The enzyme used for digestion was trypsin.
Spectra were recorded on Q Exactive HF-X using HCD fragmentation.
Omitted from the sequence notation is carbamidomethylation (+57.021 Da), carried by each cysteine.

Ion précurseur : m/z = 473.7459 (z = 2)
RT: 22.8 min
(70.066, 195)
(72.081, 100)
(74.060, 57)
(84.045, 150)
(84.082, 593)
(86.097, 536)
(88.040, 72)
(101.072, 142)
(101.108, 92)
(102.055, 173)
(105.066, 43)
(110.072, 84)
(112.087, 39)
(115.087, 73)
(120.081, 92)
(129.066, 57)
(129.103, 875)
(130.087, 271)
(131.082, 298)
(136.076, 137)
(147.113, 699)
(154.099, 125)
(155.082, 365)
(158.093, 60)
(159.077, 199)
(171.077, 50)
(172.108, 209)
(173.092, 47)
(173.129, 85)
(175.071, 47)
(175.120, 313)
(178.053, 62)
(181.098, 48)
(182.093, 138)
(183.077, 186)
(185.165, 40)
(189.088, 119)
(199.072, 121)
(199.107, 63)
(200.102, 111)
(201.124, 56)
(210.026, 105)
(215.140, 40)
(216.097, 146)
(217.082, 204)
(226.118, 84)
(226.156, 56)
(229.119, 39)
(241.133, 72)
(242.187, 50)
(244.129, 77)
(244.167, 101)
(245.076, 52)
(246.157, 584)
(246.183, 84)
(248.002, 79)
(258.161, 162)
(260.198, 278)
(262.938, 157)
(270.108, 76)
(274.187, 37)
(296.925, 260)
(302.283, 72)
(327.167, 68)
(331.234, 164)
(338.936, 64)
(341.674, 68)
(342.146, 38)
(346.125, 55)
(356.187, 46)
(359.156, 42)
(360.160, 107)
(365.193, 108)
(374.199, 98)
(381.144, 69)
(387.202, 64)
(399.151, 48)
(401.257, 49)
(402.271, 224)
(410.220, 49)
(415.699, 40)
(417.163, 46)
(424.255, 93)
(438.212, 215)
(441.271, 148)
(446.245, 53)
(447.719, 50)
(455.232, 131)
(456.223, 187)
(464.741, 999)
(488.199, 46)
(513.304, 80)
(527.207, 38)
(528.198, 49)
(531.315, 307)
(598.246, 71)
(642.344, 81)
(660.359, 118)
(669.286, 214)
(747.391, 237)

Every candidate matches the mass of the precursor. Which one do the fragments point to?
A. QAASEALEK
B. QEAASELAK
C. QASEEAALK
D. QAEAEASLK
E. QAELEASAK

QASEEAALK, labeled C. b and y ion matches: 4 for A, 2 for B, 9 for C, 5 for D and 4 for E.

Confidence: very high
Annotated peaks:
147.113	y1
260.198	y2
331.234	y3
402.271	y4
531.315	y5
660.359	y6
747.391	y7
374.199	y7 2+
200.102	b2
129.103	y1-H2O
130.087	y1-NH3
242.187	y2-H2O
513.304	y5-H2O
642.344	y6-H2O
365.193	y7-H2O 2+
182.093	b2-H2O
183.077	b2-NH3
270.108	b3-NH3
399.151	b4-NH3
527.207	b5-H2O
528.198	b5-NH3
598.246	b6-H2O
669.286	b7-H2O
101.072	a1
172.108	a2
464.741	precursor-H2O 2+
346.125	internal-SEE
417.163	internal-ASEE
84.045	immonium E-H2O
84.082	immonium K-NH3
86.097	immonium L/I
101.108	immonium K
102.055	immonium E